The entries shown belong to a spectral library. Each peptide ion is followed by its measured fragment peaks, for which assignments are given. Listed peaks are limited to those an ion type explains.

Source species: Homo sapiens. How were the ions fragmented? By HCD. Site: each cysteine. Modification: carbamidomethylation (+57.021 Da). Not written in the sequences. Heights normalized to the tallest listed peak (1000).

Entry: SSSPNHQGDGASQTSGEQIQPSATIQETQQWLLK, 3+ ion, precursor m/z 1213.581
BEGIN PEAKS
1642.881; 1000 [y14]
821.942; 310 [y14++]
1173.630; 309 [y9]
1038.423; 284 [b11]
878.359; 256 [b18++]
1387.761; 218 [y11]
1253.506; 214 [b13]
1045.565; 209 [y8]
147.113; 195 [y1]
738.312; 179 [b7]
1286.714; 176 [y10]
559.360; 173 [y4]
1627.657; 173 [b17]
916.528; 172 [y7]
934.903; 163 [b19++]
877.472; 160 [y15-H2O++ isotope]
869.359; 149 [b18-H2O++]
101.071; 142 [imm. Q]
1753.913; 141 [y15-NH3]
1770.931; 139 [y15]
1354.561; 136 [b14]
357.177; 134 [PSAT internal]
1125.455; 129 [b12]
814.331; 129 [b17++]
402.162; 128 [SGEQ internal]
876.966; 125 [y15-H2O++]
1996.862; 124 [b20]
315.129; 117 [GEQ internal]
260.197; 117 [y2]
815.477; 113 [y6]
129.102; 109 [y1-H2O]
END PEAKS
Estimated probability: 99%

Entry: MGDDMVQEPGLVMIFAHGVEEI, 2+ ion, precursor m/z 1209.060
BEGIN PEAKS
1511.794; 1000 [y14]
1751.868; 232 [y16-NH3]
901.439; 199 [y8]
419.124; 197 [b4]
1640.830; 185 [y15]
683.337; 173 [y6]
1768.893; 164 [y16]
906.333; 146 [b8]
550.165; 132 [b5]
649.232; 131 [b6]
1145.561; 107 [y10]
1244.636; 105 [y11]
754.380; 94 [y7]
1867.943; 92 [y17]
888.322; 85 [b8-H2O]
1014.515; 75 [y9]
1622.816; 73 [y15-H2O]
777.292; 64 [b7]
346.143; 63 [DMV internal]
401.113; 62 [b4-H2O]
621.238; 59 [a6]
756.394; 57 [y14++]
1750.896; 51 [y16-H2O]
247.075; 49 [DM internal]
1415.742; 48 [y13 isotope]
631.220; 48 [b6-H2O]
1414.731; 46 [y13]
304.096; 46 [b3]
532.151; 41 [b5-H2O]
258.108; 39 [QE internal]
498.278; 39 [PGLVM internal]
END PEAKS
Estimated probability: 99%